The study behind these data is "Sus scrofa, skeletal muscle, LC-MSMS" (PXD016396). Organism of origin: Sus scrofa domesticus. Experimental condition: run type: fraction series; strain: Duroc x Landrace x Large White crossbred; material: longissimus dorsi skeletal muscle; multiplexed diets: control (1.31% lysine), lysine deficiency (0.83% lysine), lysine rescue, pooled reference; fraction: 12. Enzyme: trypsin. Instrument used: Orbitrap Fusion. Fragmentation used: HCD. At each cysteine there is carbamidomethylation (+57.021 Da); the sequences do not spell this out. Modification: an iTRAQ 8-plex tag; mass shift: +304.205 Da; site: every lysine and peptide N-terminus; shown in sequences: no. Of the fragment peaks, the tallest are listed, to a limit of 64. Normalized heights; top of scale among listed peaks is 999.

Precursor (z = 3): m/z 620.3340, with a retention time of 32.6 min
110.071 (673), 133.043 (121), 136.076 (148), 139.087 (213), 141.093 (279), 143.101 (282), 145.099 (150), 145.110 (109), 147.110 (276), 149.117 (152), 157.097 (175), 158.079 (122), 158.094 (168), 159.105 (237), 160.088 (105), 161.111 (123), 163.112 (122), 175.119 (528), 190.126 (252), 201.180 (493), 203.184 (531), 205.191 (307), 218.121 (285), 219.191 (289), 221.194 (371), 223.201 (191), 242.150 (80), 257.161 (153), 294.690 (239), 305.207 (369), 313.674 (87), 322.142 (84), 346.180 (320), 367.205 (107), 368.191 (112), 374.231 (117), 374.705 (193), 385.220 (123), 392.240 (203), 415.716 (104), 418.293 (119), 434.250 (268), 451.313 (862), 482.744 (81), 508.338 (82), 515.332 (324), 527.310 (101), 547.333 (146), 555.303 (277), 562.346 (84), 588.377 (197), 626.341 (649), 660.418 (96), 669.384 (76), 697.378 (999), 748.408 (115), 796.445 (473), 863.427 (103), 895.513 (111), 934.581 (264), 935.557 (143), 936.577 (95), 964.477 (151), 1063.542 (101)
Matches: {"SYAAVVTN(+0.98)CHK": "99%"}
Molecular formula: C67[13C]14H131N21[15N]2O24S
Precursor error: -3.6 ppm
Bonds covered: 10 of 10
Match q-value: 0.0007
Fragment annotation: 110.07 (imm(H)), 133.04 (imm(C(cam))), 136.08 (imm(Y)), 242.15 (internal-AAV), 294.69 (y2(2+)), 374.71 (y3(2+)), 392.24 (b1), 451.31 (y1), 482.74 (y5(2+)), 527.31 (a2), 555.30 (b2), 588.38 (y2), 626.34 (b3), 669.38 (a4), 697.38 (b4), 748.41 (y3), 796.45 (b5), 863.43 (y4), 895.51 (b6), 964.48 (y5), 1063.54 (y6)